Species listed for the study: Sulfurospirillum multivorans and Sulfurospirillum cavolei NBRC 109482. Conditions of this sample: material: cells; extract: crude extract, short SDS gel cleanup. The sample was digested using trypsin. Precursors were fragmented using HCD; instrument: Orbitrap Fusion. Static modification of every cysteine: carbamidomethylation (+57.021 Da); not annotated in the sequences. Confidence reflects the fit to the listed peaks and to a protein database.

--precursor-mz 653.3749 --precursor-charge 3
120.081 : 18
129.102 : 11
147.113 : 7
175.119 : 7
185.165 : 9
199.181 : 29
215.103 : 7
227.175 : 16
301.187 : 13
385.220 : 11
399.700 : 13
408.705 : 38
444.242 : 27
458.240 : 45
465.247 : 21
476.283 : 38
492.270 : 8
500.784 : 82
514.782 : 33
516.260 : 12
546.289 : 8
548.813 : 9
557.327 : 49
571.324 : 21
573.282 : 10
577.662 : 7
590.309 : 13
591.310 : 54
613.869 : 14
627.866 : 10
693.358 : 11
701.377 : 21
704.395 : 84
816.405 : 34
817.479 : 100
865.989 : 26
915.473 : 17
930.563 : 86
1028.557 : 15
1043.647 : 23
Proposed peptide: RVEMGKDVIILLDSITR [99%]
Modifications: none; Elemental formula: C85H152N24O26S; Calculated mass: 1957.1030 Da; Precursor mass error: -0.1 ppm; Matched intensity: 70%; Protein: Transcription termination factor Rho (rho, A0AA86AJW6)
Identified fragments:
b2-NH3^2 120.081
y1 175.119
internal II-CO 199.181
internal DV 215.103
internal II 227.175
b3 385.220
b7-H2O^2 399.700
b7^2 408.705
b8^2 458.240
y4 476.283
b9^2 514.782
b4 516.260
b10^2 571.324
b5 573.282
y5 591.310
b11^2 627.866
b6 701.377
y6 704.395
b7 816.405
y7 817.479
b8 915.473
y8 930.563
b9 1028.557
y9 1043.647